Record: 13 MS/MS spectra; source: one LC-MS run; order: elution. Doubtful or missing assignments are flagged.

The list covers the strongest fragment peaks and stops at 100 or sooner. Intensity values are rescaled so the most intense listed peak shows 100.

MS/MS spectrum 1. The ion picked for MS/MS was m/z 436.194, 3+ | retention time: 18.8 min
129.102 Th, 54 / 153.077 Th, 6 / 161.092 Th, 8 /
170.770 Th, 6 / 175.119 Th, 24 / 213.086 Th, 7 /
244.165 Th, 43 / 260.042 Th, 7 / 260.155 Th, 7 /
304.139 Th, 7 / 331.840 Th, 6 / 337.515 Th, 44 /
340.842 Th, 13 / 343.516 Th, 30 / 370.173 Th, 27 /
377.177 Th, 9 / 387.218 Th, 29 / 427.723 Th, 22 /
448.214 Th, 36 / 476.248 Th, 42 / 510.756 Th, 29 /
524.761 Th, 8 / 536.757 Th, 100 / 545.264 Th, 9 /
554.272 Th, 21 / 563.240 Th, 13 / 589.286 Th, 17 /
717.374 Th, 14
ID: TSS(ph)PHKEESPK - high
Intensity explained: 39%
Fragment matches:
y1-H2O 129.10
a2 161.09
y2 244.17
y7++ 427.72
y8++ 476.25
y9-H3PO4++ 510.76
y10-H3PO4++ 554.27
y5 589.29
y6 717.37

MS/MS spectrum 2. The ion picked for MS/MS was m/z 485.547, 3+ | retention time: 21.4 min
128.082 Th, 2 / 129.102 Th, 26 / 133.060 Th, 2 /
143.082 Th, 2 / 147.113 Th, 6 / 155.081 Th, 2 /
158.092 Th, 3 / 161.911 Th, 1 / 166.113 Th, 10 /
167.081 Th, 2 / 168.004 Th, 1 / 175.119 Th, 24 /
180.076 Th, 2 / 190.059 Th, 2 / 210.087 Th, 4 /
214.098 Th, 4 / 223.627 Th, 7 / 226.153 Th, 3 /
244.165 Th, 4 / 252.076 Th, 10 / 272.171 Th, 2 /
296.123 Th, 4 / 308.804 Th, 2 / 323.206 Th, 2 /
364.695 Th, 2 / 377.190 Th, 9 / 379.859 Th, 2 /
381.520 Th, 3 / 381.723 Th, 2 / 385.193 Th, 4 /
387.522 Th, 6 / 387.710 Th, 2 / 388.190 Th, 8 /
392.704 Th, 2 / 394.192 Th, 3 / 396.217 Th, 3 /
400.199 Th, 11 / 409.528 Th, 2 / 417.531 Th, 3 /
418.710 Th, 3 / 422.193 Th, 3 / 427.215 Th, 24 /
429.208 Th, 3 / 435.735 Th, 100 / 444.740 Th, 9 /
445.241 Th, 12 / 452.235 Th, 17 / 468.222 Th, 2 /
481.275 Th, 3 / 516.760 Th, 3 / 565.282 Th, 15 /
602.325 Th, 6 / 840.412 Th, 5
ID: ASS(ph)PEKAEEDRR - moderate; or AS(ph)SPEKAEEDRR - very low
Same sequence; the site is what is uncertain.
Fragment matches for the leading candidate:
y1-NH3 158.09
y2++ 166.11
y1 175.12
y3++ 223.63
y9+++ 377.19
y6++ 388.19
y7++ 452.24
y8++ 516.76
y9++ 565.28

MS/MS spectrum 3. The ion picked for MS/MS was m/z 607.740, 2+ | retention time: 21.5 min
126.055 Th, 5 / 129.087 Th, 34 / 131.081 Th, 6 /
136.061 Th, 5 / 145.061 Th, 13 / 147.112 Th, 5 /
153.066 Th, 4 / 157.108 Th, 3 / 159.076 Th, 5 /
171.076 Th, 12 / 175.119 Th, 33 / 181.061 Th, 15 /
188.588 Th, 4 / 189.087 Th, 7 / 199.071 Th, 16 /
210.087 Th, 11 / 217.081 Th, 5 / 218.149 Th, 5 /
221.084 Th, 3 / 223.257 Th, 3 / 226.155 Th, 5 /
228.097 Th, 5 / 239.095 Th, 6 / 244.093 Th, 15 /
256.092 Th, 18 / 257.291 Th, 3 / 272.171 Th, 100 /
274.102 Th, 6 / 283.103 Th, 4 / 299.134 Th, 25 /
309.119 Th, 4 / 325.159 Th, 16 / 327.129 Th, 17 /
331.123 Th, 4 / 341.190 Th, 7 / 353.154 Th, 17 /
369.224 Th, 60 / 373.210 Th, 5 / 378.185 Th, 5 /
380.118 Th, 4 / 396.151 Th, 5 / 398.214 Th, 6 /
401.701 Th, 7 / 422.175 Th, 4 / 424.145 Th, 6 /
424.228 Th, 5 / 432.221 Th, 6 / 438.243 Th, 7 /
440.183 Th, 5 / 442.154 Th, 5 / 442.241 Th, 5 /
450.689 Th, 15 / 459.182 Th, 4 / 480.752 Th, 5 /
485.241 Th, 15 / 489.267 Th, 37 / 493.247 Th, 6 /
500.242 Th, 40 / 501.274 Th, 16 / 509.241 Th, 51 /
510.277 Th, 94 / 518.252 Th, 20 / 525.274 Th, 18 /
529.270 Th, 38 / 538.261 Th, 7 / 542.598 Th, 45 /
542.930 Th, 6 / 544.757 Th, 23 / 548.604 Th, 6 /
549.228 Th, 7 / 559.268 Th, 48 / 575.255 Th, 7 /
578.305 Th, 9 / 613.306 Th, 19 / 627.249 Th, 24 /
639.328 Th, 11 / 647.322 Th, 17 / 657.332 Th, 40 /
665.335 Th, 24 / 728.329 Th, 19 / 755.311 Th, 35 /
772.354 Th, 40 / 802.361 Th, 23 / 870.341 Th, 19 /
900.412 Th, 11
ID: ESGADGASTS(ph)PR - high
Intensity explained: 33%
Fragment matches:
y1-H2O 157.11
y1 175.12
a2 189.09
b2-H2O 199.07
b2 217.08
internal GAD 244.09
b3-H2O 256.09
y2 272.17
b3 274.10
b4-H2O 327.13
internal SGAD 331.12
y3-H3PO4 341.19
b5-H2O 442.15
y4-H3PO4 442.24
y5-H3PO4 529.27
y5 627.25
y7-H3PO4 657.33
y7 755.31
y8-H3PO4 772.35
y8 870.34
y10-H3PO4 900.41

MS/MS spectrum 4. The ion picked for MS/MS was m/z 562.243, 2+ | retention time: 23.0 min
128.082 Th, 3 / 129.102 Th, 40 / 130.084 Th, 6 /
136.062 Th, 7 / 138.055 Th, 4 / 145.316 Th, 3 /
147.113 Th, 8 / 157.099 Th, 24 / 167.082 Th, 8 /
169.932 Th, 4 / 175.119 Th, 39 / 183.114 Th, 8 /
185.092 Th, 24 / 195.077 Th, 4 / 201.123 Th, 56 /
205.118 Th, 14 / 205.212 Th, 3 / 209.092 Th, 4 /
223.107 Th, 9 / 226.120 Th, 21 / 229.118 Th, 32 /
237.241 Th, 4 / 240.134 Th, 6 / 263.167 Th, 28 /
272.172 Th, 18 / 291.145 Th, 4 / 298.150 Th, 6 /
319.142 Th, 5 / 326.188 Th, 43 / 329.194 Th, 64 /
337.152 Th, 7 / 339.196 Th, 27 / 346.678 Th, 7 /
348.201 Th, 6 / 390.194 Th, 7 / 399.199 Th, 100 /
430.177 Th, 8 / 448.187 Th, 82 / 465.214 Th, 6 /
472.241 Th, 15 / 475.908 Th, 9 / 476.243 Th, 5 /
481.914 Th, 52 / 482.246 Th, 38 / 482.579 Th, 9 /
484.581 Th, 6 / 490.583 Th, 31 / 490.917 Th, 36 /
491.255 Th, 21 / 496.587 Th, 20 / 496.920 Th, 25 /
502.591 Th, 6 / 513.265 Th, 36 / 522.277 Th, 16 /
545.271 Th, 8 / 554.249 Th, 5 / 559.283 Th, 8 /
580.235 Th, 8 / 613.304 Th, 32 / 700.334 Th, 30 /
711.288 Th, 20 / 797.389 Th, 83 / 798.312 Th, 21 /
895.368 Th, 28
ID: VEPSSQS(ph)PGR - high; or VEPSS(ph)QSPGR - very low
Same sequence; the site is what is uncertain.
Intensity explained: 47%
Fragment matches for the leading candidate:
internal PS-H2O 167.08
y1 175.12
internal PS 185.09
a2 201.12
b2 229.12
y3 329.19
y8-H3PO4++ 399.20
y8++ 448.19
y6-H3PO4 613.30
y7-H3PO4 700.33
y6 711.29
y8-H3PO4 797.39
y7 798.31
y8 895.37

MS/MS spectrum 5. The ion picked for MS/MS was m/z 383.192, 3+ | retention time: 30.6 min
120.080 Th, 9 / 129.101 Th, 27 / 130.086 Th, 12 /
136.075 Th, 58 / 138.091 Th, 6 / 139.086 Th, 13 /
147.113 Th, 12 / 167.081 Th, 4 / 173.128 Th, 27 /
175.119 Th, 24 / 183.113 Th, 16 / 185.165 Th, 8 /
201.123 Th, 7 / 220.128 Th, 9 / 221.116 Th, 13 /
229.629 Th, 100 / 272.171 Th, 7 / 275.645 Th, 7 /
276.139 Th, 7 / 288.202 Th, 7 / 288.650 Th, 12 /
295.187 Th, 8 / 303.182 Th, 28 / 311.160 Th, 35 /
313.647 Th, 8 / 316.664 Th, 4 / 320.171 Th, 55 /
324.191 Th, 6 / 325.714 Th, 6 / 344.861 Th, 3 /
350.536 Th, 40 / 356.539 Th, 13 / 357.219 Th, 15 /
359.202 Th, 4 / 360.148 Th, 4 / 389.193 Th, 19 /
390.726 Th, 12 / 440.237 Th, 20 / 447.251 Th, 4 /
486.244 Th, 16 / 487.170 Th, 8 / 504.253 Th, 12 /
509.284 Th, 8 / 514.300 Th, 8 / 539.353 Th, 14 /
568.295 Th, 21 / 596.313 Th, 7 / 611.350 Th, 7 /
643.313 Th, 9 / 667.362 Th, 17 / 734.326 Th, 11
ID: SS(ph)ILVQHQR - low; or S(ph)SILVQHQR - low
Same sequence; the site is what is uncertain.
Fragment matches for the leading candidate:
y1 175.12
y4-NH3++ 276.14
precursor-H3PO4+++ 350.54
y6++ 390.73
y3 440.24
y4 568.30
y5 667.36

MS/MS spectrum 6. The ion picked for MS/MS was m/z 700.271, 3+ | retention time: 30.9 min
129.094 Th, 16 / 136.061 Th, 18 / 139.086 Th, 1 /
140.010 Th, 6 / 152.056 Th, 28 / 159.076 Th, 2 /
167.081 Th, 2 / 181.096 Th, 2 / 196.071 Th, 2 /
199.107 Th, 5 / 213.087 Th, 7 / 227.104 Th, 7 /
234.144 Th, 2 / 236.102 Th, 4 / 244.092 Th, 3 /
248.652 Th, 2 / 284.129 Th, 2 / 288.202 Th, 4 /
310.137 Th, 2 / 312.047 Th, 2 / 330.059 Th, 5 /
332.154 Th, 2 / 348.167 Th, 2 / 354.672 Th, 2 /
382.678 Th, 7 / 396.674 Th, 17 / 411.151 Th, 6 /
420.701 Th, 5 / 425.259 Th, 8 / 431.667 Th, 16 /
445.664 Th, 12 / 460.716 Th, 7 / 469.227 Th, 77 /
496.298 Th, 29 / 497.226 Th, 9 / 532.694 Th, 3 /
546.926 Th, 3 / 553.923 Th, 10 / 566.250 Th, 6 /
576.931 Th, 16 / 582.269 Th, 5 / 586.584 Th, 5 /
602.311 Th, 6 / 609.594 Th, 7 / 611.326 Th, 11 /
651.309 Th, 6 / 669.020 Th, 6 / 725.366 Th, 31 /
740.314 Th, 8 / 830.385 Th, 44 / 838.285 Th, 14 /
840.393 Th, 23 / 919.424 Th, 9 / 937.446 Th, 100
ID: SSS(ph)PC(cam)RT(ph)PEPDNDAHLR - low; or S(ph)SSPC(cam)RT(ph)PEPDNDAHLR - very low; or SS(ph)SPC(cam)RT(ph)PEPDNDAHLR - very low
Same sequence; the site is what is uncertain.
Fragment matches for the leading candidate:
internal PE-CO 199.11
internal PD 213.09
internal PE 227.10
b3-H3PO4 244.09
y4++ 248.65
y2 288.20
y6-NH3++ 354.67
y7++ 420.70
y3 425.26
y8-NH3++ 460.72
y8++ 469.23
y4 496.30
b9-H3PO4++ 532.69
y10++ 582.27
y14+++ 586.58
y5 611.33
y6 725.37
y14-H3PO4++ 830.39
b7-H3PO4 838.29
y7 840.39
y8 937.45

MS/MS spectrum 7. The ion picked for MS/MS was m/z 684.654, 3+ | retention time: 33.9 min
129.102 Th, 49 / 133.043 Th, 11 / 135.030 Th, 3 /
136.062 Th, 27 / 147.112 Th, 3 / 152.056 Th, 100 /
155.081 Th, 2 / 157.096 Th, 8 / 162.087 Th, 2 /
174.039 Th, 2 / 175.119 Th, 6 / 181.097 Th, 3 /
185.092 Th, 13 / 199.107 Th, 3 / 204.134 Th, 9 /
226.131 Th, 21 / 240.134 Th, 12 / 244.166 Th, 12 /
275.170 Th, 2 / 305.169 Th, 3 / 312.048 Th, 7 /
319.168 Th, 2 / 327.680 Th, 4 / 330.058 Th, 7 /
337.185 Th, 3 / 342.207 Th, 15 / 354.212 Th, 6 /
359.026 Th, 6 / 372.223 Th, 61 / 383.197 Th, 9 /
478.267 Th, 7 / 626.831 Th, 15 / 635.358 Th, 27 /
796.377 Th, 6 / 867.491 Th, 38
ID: KVSSSS(ph)PQSGC(cam)PSPTIPAGK - low; or KVSSS(ph)SPQSGC(cam)PSPTIPAGK - very low; or KVSSSSPQS(ph)GC(cam)PSPTIPAGK - very low; or KVS(ph)SSSPQSGC(cam)PSPTIPAGK - very low
Same sequence; the site is what is uncertain.
Fragment matches for the leading candidate:
y1-H2O 129.10
imm C(cam) 133.04
y1 147.11
y2 204.13
y3 275.17
y7++ 342.21
y4-H2O 354.21
y4 372.22
y9 867.49

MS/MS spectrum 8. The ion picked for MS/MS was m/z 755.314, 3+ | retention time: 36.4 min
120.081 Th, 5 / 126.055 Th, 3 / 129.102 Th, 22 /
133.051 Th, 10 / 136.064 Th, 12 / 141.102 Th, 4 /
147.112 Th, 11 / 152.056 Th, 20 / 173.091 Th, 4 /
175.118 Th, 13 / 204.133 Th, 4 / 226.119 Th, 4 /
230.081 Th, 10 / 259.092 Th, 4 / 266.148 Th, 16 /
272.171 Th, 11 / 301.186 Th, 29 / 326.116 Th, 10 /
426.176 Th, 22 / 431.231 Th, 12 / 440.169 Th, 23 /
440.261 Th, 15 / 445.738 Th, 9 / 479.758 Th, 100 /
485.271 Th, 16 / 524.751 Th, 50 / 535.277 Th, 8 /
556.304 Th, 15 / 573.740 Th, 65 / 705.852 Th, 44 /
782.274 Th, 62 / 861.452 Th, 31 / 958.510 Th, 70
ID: (ac)-MDHTEGS(ph)PAEEPPAHAPSPGK - moderate; or (ac)-MDHT(ph)EGSPAEEPPAHAPSPGK - very low
Same sequence; the site is what is uncertain.
Fragment matches for the leading candidate:
y1-H2O 129.10
y1 147.11
y2 204.13
internal EE 259.09
internal PPA 266.15
y3 301.19
y9++ 431.23
b8-H3PO4++ 440.17
y10++ 479.76
y5 485.27
y11-H2O++ 535.28
y6 556.30
b7-H3PO4 782.27
y9 861.45
y10 958.51

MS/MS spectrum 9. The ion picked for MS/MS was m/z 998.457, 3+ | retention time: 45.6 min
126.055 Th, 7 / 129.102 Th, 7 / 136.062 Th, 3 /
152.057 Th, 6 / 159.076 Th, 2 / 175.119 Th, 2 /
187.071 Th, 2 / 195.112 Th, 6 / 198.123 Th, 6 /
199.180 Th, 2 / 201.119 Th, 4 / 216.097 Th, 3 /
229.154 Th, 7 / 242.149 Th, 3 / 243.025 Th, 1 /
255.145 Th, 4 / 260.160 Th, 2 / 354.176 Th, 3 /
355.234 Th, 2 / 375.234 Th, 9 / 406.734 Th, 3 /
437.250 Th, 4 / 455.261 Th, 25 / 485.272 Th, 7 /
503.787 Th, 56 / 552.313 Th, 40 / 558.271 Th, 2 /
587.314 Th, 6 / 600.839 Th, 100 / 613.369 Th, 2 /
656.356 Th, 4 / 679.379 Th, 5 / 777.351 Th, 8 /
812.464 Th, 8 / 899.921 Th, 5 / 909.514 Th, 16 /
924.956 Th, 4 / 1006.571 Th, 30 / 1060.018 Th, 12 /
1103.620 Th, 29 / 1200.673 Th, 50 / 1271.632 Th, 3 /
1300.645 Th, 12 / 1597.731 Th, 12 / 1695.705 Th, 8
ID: S(ph)KGS(ph)LEITESQSADAEPPPPPKPDLSR - high
Intensity explained: 83%
Fragment matches:
internal SA 159.08
y1 175.12
internal AD 187.07
internal PP 195.11
b2-H3PO4 198.12
internal SQ 216.10
b3-H3PO4 255.15
y3 375.23
y7++ 406.73
y8++ 455.26
y9++ 503.79
y10++ 552.31
y5 587.31
y11++ 600.84
y12-H2O++ 656.36
b7-H3PO4 777.35
y7 812.46
y8 909.51
y9 1006.57
y20++ 1060.02
y10 1103.62
y11 1200.67
y25-H3PO4++ 1300.65
b16-H3PO4 1695.71

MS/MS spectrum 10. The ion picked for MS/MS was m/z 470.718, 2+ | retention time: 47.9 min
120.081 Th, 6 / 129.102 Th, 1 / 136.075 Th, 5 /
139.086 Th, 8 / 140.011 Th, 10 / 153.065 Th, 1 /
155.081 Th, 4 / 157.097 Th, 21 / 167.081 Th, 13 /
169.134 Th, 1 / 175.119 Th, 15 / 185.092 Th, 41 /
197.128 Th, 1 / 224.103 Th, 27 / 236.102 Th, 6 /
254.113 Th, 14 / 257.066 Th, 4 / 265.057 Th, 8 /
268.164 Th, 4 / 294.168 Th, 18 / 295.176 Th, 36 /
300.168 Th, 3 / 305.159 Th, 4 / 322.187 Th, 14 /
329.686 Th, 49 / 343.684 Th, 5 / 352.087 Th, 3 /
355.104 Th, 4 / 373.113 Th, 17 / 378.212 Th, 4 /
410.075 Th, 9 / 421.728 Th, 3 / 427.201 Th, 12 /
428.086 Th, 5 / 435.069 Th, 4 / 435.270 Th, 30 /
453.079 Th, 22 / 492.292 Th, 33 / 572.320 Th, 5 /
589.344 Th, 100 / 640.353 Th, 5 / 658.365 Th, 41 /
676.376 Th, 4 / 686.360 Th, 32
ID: SPS(ph)PGLFR - high
Intensity explained: 70%
Fragment matches:
imm F 120.08
internal PG 155.08
a2 157.10
b2-H2O 167.08
y1 175.12
b2 185.09
b3-H3PO4 254.11
internal PS(ph) 265.06
internal PGL 268.16
y5++ 295.18
y2-NH3 305.16
y2 322.19
y6-H3PO4++ 329.69
b3 352.09
y7-H3PO4++ 378.21
precursor-H3PO4++ 421.73
y7++ 427.20
y3 435.27
y4 492.29
y5-NH3 572.32
y5 589.34
y6-H3PO4 658.37

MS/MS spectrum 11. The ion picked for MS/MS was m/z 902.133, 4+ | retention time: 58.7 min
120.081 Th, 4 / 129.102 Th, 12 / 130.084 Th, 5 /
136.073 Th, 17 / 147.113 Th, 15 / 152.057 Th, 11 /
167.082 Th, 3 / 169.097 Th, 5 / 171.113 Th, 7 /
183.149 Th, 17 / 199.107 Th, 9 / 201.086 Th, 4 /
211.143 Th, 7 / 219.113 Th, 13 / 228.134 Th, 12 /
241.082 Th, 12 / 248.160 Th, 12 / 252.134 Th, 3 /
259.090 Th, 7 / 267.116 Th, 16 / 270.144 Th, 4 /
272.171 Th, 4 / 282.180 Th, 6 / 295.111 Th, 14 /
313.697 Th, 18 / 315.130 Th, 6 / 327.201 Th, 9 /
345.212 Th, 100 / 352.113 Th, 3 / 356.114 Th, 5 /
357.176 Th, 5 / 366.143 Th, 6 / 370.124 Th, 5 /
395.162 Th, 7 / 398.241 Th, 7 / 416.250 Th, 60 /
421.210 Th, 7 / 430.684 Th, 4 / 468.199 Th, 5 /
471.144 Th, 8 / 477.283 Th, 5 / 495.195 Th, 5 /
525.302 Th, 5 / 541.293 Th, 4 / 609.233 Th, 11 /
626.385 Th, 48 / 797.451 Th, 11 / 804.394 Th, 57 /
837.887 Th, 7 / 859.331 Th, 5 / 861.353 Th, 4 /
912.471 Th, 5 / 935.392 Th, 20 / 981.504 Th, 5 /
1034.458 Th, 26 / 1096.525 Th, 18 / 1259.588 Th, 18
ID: YMAENPTAGVVQEEEEDNLEYDS(ph)DGNPIAPTK - very high
Intensity explained: 78%
Fragment matches:
y1-H2O 129.10
y1-NH3 130.08
imm Y 136.07
y1 147.11
internal AP 169.10
internal PT-CO 171.11
internal PI-CO 183.15
internal PT 199.11
internal AE 201.09
internal PI 211.14
internal VQ 228.13
internal EE-H2O 241.08
y2 248.16
internal PTA-H2O 252.13
internal EE 259.09
a2 267.12
internal PTA 270.14
internal PIA 282.18
b2 295.11
y6++ 313.70
internal AEN 315.13
y3-H2O 327.20
y3 345.21
internal VQE 357.18
b3 366.14
y4-H2O 398.24
y4 416.25
b4 495.20
internal PTAGVV 525.30
b5 609.23
y6 626.39
y8 797.45
y9 912.47
b9 935.39
y10-H3PO4 981.50
b10 1034.46
y11-H3PO4 1096.53
y12-H3PO4 1259.59

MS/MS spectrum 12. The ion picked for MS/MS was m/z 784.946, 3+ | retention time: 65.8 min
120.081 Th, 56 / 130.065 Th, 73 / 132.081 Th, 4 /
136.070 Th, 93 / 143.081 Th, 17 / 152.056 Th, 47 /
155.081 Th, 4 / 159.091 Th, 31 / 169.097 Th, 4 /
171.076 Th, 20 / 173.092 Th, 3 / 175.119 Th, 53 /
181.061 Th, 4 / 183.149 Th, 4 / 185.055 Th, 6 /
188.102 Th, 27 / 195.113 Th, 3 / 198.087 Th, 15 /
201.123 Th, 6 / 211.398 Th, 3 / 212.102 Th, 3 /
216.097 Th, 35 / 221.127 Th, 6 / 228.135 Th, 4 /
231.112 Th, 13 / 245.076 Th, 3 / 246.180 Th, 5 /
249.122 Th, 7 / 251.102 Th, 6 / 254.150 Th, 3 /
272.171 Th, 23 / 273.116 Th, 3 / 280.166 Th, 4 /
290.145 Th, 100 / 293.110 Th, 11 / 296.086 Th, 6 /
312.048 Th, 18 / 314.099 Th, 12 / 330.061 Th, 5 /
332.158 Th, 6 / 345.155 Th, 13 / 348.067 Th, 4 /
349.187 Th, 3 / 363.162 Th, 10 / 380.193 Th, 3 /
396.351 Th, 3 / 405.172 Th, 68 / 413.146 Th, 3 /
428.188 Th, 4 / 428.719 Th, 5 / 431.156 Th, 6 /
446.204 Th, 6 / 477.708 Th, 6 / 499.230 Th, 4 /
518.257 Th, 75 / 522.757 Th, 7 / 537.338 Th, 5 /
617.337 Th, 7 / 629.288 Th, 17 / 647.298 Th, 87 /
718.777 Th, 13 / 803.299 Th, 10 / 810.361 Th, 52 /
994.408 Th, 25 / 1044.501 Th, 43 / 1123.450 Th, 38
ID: NTFTAWS(ph)DEES(ph)DYEIDDR - moderate; or NTFT(ph)AWSDEES(ph)DYEIDDR - very low
Same sequence; the site is what is uncertain.
Fragment matches for the leading candidate:
imm F 120.08
internal TA-H2O 155.08
imm W 159.09
internal TA 173.09
y1 175.12
a2 188.10
b2-H2O 198.09
b2 216.10
internal TF-CO 221.13
internal TF-H2O 231.11
internal DE 245.08
internal TF 249.12
y2-NH3 273.12
y2 290.15
internal YE 293.11
b3-H2O 345.16
b3 363.16
y3 405.17
b4-H2O 446.20
y4 518.26
y5-H2O 629.29
y5 647.30
y6 810.36
y8-H3PO4 994.41
y9-H3PO4 1123.45

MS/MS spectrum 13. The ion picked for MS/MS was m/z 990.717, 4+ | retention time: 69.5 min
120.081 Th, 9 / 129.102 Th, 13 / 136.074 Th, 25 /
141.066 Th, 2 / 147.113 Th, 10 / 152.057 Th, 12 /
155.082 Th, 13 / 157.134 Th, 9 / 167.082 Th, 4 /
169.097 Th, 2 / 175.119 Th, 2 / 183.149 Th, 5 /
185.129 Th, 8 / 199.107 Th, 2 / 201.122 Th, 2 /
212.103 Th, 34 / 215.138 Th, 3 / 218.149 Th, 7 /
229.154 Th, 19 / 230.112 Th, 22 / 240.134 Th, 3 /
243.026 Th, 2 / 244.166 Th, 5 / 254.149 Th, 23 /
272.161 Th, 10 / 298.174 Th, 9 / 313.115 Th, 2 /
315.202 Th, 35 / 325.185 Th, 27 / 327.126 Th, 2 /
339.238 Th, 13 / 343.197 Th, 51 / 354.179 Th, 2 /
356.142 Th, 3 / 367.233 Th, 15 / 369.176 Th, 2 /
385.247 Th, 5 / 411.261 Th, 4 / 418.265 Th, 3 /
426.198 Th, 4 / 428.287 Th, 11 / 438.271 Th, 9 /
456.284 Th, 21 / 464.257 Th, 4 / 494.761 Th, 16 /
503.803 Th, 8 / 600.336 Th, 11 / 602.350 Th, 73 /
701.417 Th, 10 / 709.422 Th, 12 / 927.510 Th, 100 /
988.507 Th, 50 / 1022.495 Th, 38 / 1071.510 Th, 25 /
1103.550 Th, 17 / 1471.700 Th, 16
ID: ASAILPGVLGS(ph)ETLSNEVFQES(ph)EEEKQPEVPSSLAK - very low; or ASAILPGVLGSETLS(ph)NEVFQES(ph)EEEKQPEVPSSLAK - very low; or ASAILPGVLGSET(ph)LSNEVFQES(ph)EEEKQPEVPSSLAK - very low
Same sequence; the site is what is uncertain.
Fragment matches for the leading candidate:
imm F 120.08
y1-H2O 129.10
b2-H2O 141.07
y1 147.11
internal PG 155.08
internal AI-CO 157.13
internal AI 185.13
y2-NH3 201.12
b3-H2O 212.10
internal TL 215.14
y2 218.15
b3 230.11
internal PGV 254.15
internal SAI 272.16
a4 315.20
b4-H2O 325.19
b4 343.20
internal LPGV 367.23
internal SAIL 385.25
y4 418.27
a5 428.29
b5-H2O 438.27
b5 456.28
y9++ 464.26
y6 602.35
y7 701.42
b8 709.42
y9 927.51
y18-H3PO4++ 1022.50

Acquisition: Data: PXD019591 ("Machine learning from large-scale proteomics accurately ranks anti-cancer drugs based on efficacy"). The sample comes from Homo sapiens. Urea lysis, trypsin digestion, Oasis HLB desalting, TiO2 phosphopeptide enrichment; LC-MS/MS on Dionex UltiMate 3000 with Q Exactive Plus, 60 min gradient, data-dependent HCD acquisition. The proteins underwent trypsin digestion. Analysis was carried out on Q Exactive Plus.